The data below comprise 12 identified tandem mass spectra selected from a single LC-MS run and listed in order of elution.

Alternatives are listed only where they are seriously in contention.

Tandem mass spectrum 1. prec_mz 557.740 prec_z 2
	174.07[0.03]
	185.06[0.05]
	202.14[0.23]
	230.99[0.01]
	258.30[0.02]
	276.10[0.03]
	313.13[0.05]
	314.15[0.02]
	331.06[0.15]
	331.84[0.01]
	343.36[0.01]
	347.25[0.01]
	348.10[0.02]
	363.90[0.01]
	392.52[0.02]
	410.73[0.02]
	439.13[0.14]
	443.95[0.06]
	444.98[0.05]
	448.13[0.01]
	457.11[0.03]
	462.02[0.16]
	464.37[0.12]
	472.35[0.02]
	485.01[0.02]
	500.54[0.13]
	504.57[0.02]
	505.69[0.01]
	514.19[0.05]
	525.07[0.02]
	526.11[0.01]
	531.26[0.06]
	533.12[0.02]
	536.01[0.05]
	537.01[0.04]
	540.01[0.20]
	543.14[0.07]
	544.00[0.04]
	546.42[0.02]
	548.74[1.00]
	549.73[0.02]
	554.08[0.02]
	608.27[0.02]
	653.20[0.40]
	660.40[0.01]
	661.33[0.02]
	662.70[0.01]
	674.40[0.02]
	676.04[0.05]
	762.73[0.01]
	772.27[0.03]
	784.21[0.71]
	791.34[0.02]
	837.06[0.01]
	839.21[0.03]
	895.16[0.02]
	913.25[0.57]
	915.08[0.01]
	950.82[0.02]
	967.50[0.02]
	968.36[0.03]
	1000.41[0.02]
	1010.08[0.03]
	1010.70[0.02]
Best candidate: NSEMVDYEK
Certainty: 99%
PTMs: none; Bonds covered: 8 of 8; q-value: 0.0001; Measured neutral mass: 1113.465 Da
Peaks accounted for:
ion	m/z
a2	174.07
b2-NH3	185.06
b2	202.14
y2	276.10
b3-H2O	313.13
b3	331.06
y3	439.13
y7^2	457.11
b4	462.02
y8^2	500.54
b5-H2O	543.14
p-H2O^2	548.74
y4	554.08
y5	653.20
b6	676.04
y6	784.21
b7	839.21
y7	913.25
b8	968.36

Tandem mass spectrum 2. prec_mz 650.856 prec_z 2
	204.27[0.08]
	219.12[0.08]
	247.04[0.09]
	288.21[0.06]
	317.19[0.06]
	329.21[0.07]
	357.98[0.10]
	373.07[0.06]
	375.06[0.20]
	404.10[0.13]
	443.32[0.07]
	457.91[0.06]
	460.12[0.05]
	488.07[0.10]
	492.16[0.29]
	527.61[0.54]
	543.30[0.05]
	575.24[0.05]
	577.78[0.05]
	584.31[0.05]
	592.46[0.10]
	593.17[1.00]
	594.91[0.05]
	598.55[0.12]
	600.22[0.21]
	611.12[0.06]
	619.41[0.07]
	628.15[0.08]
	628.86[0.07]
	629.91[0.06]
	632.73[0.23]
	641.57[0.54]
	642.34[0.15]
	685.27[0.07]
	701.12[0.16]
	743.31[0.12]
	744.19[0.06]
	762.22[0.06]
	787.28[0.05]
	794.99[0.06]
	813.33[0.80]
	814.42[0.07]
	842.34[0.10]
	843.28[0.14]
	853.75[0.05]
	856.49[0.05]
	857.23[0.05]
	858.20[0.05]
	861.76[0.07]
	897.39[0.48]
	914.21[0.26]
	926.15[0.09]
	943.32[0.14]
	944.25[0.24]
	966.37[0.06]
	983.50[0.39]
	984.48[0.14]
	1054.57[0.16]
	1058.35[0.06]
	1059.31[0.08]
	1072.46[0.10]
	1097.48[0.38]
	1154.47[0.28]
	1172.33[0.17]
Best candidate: DMAGIGRPVSLGK
Certainty: 99%
PTMs: none; Bonds covered: 10 of 12; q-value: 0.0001; Measured neutral mass: 1299.697 Da
Peaks accounted for:
ion	m/z
a2	219.12
b2	247.04
y3	317.19
b4-NH3	357.98
b4	375.06
y4	404.10
a5	460.12
b5	488.07
y10^2	492.16
y11^2	527.61
y12^2	593.17
y6	600.22
p-H2O^2	641.57
b7	701.12
y8	813.33
y8+i	814.42
b9	897.39
b10-H2O	966.37
y10	983.50
y11	1054.57
b11	1097.48
b12	1154.47

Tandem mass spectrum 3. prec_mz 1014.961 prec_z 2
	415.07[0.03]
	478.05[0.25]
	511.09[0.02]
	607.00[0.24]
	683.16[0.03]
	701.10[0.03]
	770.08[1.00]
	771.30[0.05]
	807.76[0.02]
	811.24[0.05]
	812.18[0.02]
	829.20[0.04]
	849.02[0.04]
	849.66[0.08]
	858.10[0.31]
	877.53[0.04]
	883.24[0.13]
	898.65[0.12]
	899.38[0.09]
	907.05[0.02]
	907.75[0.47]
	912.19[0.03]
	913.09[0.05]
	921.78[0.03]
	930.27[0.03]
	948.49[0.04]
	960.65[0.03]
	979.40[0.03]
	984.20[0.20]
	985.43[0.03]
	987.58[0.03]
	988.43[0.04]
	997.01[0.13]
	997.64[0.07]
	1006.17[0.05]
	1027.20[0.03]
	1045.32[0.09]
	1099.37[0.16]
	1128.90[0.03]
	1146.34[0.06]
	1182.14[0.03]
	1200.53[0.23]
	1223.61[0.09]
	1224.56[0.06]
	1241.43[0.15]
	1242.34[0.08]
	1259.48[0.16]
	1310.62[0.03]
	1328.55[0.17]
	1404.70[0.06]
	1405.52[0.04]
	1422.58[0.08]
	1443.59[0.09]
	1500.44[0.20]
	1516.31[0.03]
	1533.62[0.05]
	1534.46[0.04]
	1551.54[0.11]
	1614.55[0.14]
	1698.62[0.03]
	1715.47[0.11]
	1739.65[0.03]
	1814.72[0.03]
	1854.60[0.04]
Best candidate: TIVTNGDQTDTIYEGMDR
Certainty: 99%
PTMs: none; Bonds covered: 15 of 17; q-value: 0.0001; Measured neutral mass: 2027.907 Da
Peaks accounted for:
ion	m/z
b4	415.07
y4	478.05
b5-H2O	511.09
y5	607.00
b7-H2O	683.16
b7	701.10
y6	770.08
y14^2	807.76
b8-H2O	811.24
b8	829.20
y15^2	858.10
y7	883.24
y16-H2O^2	898.65
y16^2	907.75
b9	930.27
y8	984.20
b10	1045.32
y9	1099.37
b11	1146.34
y10	1200.53
b12-H2O	1241.43
b12-H2O+i	1242.34
b12	1259.48
y11	1328.55
b13	1422.58
y12	1443.59
y13	1500.44
b14-H2O	1533.62
b14	1551.54
y14	1614.55
y15-NH3	1698.62
y15	1715.47
b16	1739.65
y16	1814.72
b17	1854.60

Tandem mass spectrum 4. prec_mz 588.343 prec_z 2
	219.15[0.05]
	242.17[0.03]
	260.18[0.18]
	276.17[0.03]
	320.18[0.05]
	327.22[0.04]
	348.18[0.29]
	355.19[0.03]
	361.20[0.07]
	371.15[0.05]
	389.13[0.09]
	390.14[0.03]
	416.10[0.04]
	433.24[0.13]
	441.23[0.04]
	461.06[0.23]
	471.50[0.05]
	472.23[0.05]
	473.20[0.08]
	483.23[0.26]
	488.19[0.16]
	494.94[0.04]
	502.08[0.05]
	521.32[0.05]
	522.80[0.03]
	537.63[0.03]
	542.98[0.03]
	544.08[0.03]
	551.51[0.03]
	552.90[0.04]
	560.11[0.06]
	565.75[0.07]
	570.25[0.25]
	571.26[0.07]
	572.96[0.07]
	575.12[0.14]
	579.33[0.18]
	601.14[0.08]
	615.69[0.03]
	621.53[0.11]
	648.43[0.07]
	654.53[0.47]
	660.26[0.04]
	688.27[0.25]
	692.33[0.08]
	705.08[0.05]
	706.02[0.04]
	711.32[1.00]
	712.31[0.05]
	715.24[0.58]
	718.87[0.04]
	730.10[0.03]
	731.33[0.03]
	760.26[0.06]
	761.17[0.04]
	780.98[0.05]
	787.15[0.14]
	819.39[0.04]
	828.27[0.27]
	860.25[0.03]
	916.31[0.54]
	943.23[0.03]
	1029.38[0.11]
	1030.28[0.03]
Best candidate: (pyro)-QVHINIVEIK
Certainty: 99%
PTMs: cyclisation to pyroglutamate on the N-terminus; Bonds covered: 8 of 9; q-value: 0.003; Measured neutral mass: 1174.671 Da
Peaks accounted for:
ion	m/z
y2	260.18
b3	348.18
y3-H2O	371.15
y3	389.13
y3+i	390.14
a4	433.24
b4	461.06
y8^2	483.23
y4	488.19
b5	575.12
p-H2O^2	579.33
y5	601.14
a6	660.26
b6	688.27
y6	715.24
b7	787.15
y7	828.27
b8	916.31
b9	1029.38
b9+i	1030.28

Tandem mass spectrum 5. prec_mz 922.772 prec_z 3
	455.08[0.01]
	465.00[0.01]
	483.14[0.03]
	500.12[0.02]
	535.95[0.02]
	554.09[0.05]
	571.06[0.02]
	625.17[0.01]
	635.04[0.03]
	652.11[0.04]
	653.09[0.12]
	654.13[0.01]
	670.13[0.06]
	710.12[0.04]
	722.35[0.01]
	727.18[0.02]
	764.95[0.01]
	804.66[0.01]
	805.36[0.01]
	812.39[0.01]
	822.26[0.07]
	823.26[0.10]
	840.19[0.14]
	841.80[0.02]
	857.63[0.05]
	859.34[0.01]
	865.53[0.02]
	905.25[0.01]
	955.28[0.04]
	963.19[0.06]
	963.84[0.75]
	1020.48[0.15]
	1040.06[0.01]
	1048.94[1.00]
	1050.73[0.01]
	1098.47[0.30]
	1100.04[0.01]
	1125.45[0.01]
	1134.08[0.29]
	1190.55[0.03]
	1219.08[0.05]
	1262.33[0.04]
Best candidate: GNASGLAVGLPDGQMGNSEVGHLNMGAGR
Certainty: 90%
PTMs: none; Bonds covered: 9 of 28; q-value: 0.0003; Measured neutral mass: 2765.294 Da
Peaks accounted for:
ion	m/z
b6-NH3	483.14
b7-NH3	554.09
b7	571.06
b8-H2O	652.11
b8-NH3	653.09
b8-NH3+i	654.13
b8	670.13
b9-NH3	710.12
b10-H2O	822.26
b10-NH3	823.26
b10	840.19
y17^2	857.63
y19^2	963.84
y20^2	1020.48
y21^2	1048.94
y22^2	1098.47
y23^2	1134.08
y24^2	1190.55
y25^2	1219.08
y26^2	1262.33

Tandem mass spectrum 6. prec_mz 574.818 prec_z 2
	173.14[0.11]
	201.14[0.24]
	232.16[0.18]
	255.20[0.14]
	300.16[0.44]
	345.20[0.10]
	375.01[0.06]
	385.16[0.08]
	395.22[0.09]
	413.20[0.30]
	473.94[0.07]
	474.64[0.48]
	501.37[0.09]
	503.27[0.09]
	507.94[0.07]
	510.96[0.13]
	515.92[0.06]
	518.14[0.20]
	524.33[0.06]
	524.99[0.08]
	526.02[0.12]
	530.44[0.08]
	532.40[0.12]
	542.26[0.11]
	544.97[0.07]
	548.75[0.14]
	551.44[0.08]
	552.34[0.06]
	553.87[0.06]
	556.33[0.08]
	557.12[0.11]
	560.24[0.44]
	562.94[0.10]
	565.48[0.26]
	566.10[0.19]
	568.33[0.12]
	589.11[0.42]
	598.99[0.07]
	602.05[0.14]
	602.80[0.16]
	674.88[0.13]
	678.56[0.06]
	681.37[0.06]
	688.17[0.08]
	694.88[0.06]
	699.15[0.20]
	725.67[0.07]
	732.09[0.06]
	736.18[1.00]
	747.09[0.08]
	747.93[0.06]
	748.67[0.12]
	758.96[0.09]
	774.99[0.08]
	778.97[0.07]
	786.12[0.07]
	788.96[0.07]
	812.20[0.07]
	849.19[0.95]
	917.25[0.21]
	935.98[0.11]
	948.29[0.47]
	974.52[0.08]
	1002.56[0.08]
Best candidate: SLVLFDELGR
Certainty: 99%
PTMs: none; Bonds covered: 8 of 9; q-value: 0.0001; Measured neutral mass: 1147.621 Da
Peaks accounted for:
ion	m/z
a2	173.14
b2	201.14
y2	232.16
b3	300.16
y3	345.20
a4	385.16
b4-H2O	395.22
b4	413.20
y4	473.94
y8^2	474.64
b5-H2O	542.26
b5	560.24
y5	589.11
y6	736.18
y7	849.19
b8	917.25
y8	948.29
b9	974.52

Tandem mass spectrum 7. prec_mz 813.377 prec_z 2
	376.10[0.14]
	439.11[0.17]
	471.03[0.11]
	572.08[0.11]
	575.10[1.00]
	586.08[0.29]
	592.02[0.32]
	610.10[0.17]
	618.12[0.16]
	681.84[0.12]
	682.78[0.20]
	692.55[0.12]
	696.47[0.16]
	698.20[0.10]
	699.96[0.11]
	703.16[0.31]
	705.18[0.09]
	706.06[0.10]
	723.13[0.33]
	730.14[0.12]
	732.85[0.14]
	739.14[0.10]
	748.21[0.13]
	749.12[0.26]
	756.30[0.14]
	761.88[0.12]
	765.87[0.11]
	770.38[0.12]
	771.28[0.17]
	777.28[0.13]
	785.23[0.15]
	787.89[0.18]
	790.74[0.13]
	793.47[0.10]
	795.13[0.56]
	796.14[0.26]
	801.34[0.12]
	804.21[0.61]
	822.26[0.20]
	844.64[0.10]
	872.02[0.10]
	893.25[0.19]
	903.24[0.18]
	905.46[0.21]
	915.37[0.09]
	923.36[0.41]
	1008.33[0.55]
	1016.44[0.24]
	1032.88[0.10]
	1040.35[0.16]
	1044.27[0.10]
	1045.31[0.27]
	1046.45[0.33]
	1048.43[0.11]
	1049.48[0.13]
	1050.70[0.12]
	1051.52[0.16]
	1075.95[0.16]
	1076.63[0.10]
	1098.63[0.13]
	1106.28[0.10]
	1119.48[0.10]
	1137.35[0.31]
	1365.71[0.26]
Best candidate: LFDLEDSGYFYTR
Certainty: 99%
PTMs: none; Bonds covered: 7 of 12; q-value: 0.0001; Measured neutral mass: 1624.739 Da
Peaks accounted for:
ion	m/z
b3	376.10
y3	439.11
y4	586.08
b5	618.12
a6	705.18
y5	749.12
p-H2O^2	804.21
y7	893.25
y8	1008.33
b9	1040.35
y9	1137.35

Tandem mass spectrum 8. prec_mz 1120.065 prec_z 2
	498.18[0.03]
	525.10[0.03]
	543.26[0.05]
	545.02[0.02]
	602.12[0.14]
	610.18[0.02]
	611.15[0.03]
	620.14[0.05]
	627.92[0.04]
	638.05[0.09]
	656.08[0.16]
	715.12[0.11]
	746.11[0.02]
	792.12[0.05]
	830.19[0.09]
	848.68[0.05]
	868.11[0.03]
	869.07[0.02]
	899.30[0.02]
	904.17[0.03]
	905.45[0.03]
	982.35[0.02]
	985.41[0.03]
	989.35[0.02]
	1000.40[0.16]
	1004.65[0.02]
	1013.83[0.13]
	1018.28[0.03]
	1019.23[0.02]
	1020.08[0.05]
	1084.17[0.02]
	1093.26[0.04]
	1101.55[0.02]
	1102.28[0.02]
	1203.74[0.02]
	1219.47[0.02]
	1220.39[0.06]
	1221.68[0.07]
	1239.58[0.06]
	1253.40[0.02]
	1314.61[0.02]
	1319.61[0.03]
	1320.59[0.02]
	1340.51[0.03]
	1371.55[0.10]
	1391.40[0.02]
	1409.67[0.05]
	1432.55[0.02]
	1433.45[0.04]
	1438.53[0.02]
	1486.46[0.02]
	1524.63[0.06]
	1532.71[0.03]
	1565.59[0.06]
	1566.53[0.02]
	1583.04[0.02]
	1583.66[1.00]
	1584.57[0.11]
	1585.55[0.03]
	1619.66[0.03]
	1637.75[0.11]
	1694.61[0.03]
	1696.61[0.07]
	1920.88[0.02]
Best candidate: IVGSGEIPDGWQGLDIGPETAK
Certainty: 99%
PTMs: none; Bonds covered: 13 of 21; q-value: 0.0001; Measured neutral mass: 2238.115 Da
Peaks accounted for:
ion	m/z
b6-H2O	525.10
b6	543.26
y6	602.12
b7-H2O	638.05
b7	656.08
y7	715.12
y8	830.19
y10-H2O	982.35
y19^2	985.41
y10	1000.40
y20^2	1013.83
b11-H2O	1093.26
b12	1239.58
y12	1314.61
y13	1371.55
b14	1409.67
y14	1486.46
b15	1524.63
y15-H2O	1565.59
y15	1583.66
y15+i	1584.57
b16-H2O	1619.66
b16	1637.75
b17	1694.61
y16	1696.61
b19	1920.88

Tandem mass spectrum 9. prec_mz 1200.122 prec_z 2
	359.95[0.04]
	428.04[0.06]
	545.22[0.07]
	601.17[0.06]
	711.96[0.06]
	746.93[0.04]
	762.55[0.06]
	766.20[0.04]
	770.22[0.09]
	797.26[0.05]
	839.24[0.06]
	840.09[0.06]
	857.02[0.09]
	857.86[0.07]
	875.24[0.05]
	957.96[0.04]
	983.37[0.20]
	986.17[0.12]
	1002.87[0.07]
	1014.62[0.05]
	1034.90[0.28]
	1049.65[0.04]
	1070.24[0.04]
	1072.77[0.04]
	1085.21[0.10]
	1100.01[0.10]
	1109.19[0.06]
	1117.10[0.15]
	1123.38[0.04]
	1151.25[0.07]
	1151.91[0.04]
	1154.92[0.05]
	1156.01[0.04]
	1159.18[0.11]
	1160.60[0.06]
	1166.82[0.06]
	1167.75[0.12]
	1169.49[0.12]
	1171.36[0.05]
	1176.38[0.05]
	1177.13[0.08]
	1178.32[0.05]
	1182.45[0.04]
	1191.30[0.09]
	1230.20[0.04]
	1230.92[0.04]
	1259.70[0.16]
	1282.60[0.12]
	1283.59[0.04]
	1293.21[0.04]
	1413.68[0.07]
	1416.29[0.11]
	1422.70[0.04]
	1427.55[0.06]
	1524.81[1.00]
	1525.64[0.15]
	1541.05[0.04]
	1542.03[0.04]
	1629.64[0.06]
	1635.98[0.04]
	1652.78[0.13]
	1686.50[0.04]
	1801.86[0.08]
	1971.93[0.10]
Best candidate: QTTPM(ox)TAQPPAPTFSLLQIGQR
Certainty: 90%
PTMs: oxidation on M5; Bonds covered: 8 of 21; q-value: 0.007; Measured neutral mass: 2398.229 Da
Peaks accounted for:
ion	m/z
y3	359.95
b4	428.04
y5	601.17
b8	875.24
y19^2	1034.90
b11-NH3	1123.38
p-H2O^2	1191.30
y11	1259.70
y13	1427.55
y14	1524.81
y14+i	1525.64
y15	1652.78
y18	1971.93

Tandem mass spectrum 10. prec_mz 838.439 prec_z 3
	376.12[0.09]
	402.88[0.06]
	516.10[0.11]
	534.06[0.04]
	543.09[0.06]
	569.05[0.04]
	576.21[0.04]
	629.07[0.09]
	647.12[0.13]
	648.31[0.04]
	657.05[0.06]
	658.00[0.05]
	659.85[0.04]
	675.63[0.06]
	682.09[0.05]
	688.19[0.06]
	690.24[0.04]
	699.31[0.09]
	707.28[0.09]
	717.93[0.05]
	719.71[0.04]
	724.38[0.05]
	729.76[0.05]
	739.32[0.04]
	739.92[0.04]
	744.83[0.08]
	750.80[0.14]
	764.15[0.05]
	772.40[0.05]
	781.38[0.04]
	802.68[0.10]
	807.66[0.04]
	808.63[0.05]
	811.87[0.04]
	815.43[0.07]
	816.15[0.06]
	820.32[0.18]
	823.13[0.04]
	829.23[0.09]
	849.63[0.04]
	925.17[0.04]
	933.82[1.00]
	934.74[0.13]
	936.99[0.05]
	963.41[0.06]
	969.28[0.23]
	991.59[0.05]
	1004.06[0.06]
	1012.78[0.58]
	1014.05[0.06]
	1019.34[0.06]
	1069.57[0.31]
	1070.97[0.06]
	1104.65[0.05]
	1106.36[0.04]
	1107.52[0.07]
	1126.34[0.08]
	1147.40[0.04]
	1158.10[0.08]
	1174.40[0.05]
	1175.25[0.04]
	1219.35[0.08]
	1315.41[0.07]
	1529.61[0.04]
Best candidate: YVIISAPAGNDLPTIVYNVNHDK
Certainty: 90%
PTMs: none; Bonds covered: 5 of 22; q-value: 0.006; Measured neutral mass: 2512.295 Da
Peaks accounted for:
ion	m/z
b3	376.12
b5	576.21
y12^2 or b14^2	707.28
b8	815.43
y17^2	933.82
y18^2 or b10-NH3	969.28
y19^2	1012.78
y20^2	1069.57
y21^2 or b21^2	1126.34

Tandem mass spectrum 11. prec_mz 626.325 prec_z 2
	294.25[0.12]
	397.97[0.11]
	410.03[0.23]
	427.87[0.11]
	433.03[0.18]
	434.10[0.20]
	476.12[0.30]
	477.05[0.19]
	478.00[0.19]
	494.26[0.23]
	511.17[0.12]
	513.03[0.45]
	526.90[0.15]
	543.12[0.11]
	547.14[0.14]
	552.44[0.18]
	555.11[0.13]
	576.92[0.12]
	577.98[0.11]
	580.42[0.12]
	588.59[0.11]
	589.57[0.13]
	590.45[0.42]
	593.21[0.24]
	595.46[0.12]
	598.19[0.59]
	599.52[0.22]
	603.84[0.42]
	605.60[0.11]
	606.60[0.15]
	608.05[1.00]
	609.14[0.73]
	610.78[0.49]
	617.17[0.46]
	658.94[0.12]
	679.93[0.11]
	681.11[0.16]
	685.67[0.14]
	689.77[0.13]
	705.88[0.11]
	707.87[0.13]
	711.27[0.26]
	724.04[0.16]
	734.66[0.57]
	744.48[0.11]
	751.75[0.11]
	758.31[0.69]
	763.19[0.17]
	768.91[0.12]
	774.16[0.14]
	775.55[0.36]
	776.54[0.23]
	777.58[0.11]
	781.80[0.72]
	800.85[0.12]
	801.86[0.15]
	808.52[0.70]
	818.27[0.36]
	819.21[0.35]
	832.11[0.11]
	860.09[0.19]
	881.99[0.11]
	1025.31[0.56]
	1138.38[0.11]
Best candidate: IIDWMVAEFK
Certainty: 99%
PTMs: none; Bonds covered: 5 of 9; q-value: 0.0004; Measured neutral mass: 1250.635 Da
Peaks accounted for:
ion	m/z
y2	294.25
y4-H2O	476.12
y4	494.26
y8^2	513.03
y5	593.21
p-H2O^2	617.17
b6	758.31
y8	1025.31
y9	1138.38

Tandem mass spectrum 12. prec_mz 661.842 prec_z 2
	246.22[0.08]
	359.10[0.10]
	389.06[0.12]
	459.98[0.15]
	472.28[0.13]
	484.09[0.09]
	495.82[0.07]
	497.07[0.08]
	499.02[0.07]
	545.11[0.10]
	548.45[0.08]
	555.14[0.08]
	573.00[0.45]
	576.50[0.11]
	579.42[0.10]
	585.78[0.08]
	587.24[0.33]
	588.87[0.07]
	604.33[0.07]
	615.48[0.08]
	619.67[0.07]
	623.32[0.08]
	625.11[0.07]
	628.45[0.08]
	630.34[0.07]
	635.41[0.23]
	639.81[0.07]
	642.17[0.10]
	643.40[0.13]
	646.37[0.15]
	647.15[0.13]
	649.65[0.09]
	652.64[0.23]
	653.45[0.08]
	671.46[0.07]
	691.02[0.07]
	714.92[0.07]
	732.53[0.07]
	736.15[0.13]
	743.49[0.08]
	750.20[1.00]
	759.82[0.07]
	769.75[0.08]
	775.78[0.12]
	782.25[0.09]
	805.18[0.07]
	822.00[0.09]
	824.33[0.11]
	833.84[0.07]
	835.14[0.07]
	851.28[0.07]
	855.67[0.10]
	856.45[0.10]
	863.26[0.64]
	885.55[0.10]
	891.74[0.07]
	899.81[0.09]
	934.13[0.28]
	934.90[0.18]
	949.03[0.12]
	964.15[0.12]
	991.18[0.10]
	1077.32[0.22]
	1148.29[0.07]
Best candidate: MGAEAIYDLLAR
Certainty: 99%
PTMs: none; Bonds covered: 8 of 11; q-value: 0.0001; Measured neutral mass: 1321.669 Da
Peaks accounted for:
ion	m/z
y3	359.10
b4	389.06
b5	459.98
y4	472.28
a6	545.11
b6-H2O	555.14
b6	573.00
y5	587.24
p-H2O^2	652.64
b7	736.15
y6	750.20
b8	851.28
y7	863.26
y8	934.13
b9	964.15
b10	1077.32
b11	1148.29

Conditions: Proteins were cut into peptides with trypsin. The measurements used Orbitrap Fusion Lumos as the mass spectrometer and CID for fragmentation. Fragment masses are of low resolution, good to about 0.5 m/z.